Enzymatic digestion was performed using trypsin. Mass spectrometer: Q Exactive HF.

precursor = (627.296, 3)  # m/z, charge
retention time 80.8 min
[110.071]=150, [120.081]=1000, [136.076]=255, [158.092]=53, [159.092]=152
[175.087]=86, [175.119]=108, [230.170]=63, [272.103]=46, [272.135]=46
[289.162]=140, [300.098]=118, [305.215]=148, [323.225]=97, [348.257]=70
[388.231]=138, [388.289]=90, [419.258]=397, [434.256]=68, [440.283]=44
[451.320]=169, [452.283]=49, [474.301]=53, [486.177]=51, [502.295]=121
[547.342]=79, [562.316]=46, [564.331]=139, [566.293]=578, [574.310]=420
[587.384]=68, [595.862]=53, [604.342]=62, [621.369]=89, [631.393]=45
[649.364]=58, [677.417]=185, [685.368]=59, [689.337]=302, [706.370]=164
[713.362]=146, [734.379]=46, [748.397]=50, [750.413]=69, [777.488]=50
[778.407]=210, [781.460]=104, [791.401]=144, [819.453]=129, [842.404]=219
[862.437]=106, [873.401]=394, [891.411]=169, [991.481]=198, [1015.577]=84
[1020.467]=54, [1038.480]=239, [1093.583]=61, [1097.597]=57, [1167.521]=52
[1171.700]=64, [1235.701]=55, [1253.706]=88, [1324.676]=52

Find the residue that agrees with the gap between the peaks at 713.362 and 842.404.
The gap amounts to 129.042; the matching residue is glutamate (E) at residue mass 129.043.

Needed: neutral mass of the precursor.
It is 1878.866 Da, since (m/z − 1.00728) × 3 gives that value.

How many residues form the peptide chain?
Number of residues: 12.

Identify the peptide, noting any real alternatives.
(+304.21)-NM(+15.99)FEFW(+15.99)DWVGGR
Confidence in the match: 0.90
Runners-up: none close

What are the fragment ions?
175.119 -> y1; 289.162 -> y3; 388.231 -> y4; 574.310 -> y5; 689.337 -> y6; 891.411 -> y7; 1038.480 -> y8; 1167.521 -> y9; 419.258 -> b1; 566.293 -> b2; 713.362 -> b3; 842.404 -> b4; 158.092 -> y1-NH3; 272.135 -> y3-NH3; 873.401 -> y7-H2O; 1020.467 -> y8-H2O; 502.295 -> b2-CH4SO; 649.364 -> b3-CH4SO; 778.407 -> b4-CH4SO; 685.368 -> a3; 120.081 -> immonium F; 159.092 -> immonium W; 305.215 -> tag ion

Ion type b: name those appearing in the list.
b1, b2, b3 and b4.

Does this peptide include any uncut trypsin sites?
There are none.

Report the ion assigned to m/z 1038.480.
m/z 1038.480 is due to y8, that is, the last 8 residues (FWDWVGGR), charge 1+.

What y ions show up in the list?
y1, y3, y4, y5, y6, y7, y8 and y9.